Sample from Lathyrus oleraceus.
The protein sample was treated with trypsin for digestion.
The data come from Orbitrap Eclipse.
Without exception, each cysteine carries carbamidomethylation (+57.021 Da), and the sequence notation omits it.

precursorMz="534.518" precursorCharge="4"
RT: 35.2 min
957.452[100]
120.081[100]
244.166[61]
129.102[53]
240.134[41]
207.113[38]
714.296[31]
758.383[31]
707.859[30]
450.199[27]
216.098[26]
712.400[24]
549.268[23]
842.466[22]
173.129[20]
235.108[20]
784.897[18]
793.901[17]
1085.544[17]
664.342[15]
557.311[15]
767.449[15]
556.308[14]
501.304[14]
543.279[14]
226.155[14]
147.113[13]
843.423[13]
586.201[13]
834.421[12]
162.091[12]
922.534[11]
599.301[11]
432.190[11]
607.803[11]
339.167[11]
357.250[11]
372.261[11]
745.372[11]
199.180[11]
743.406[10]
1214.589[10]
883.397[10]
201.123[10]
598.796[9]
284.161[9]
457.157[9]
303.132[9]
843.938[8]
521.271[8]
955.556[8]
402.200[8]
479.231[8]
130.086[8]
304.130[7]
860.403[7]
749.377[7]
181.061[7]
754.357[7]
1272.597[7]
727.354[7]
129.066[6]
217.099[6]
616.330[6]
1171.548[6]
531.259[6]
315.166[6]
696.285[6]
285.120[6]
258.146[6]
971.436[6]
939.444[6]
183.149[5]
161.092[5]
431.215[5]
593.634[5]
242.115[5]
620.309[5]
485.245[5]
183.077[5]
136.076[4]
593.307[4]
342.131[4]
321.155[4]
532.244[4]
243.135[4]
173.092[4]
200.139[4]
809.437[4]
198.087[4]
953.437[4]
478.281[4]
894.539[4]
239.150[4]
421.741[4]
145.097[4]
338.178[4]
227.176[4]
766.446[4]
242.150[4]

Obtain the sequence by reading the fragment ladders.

Neutral precursor mass: 2134.043 Da, from m/z 534.518 at charge 4+.

y series, C-terminal residue first, counted from water plus a proton (19.018):
y1 147.113: +128.095 = K
y2 244.166: +97.053 = P
y3 372.261: +128.095 = K
y4 501.304: +129.043 = E
y5 616.330: +115.026 = D
y6 745.372: +129.042 = E
y7 860.403: +115.031 = D
y8 957.452: +97.049 = P
y9 1085.544: +128.092 = K
y10 1214.589: +129.045 = maybe E
Step from the last y ion to MH+: 920.46 = residues left unassigned

b series, N-terminal end first, starting from the mass of a proton (1.007):
b2 235.108: +234.101 = perhaps A + Y, or F + S, or H + P (order unknown)
b4 450.199: +215.091 = perhaps N + T, or Q + S (order unknown)
b5 549.268: +99.069 = V
b6 620.309: +71.041 = A

Given the precursor mass, the b ion at 620.309 and the y ion at 1214.589 break bonds that are 301.16 apart: residues left unassigned

From these steps alone: [gap 234.101][gap 215.091]VA[gap 301.16][gap 129.045]KPDEDEKPK.

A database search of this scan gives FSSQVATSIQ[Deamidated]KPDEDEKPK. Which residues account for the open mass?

The gap of 234.101 is FS, calculated 234.100.
The gap of 215.091 is SQ, calculated 215.091.
The gap of 301.16 is TSI, calculated 301.164.
The gap of 129.045 is Q[Deamidated], calculated 129.043.
Peptide mass: 2134.043 Da (calculated).

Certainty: secure, 99%
Fragment matches:
mz,ion
147.113,y1+
244.166,y2+
372.261,y3+
501.304,y4+
616.330,y5+
745.372,y6+
860.403,y7+
957.452,y8+
479.231,y8++
1085.544,y9+
543.279,y9++
1214.589,y10+
607.803,y10++
664.342,y11++
707.859,y12++
758.383,y13++
793.901,y14++
235.108,b2+
450.199,b4+
549.268,b5+
620.309,b6+
129.102,y1-H2O+
130.086,y1-NH3+
226.155,y2-H2O+
242.150,y4-H2O++
599.301,y5-NH3+
939.444,y8-H2O+
598.796,y10-H2O++
749.377,y13-H2O++
784.897,y14-H2O++
834.421,y15-H2O++
217.099,b2-H2O+
304.130,b3-H2O+
432.190,b4-H2O+
531.259,b5-H2O+
532.244,b5-NH3+
207.113,a2+
521.271,a5+
145.097,int AT-CO
173.092,int AT
173.129,int SI-CO
198.087,int SQ-H2O
201.123,int SI
216.098,int SQ
243.135,int IQ[Deamidated]
258.146,int Q[Deamidated]K
285.120,int SSQ-H2O
303.132,int SSQ
315.166,int SQV
342.131,int PDE
402.200,int SSQV
431.215,int TSIQ[Deamidated]
457.157,int PDED
586.201,int PDEDE
714.296,int PDEDEK
120.081,imm F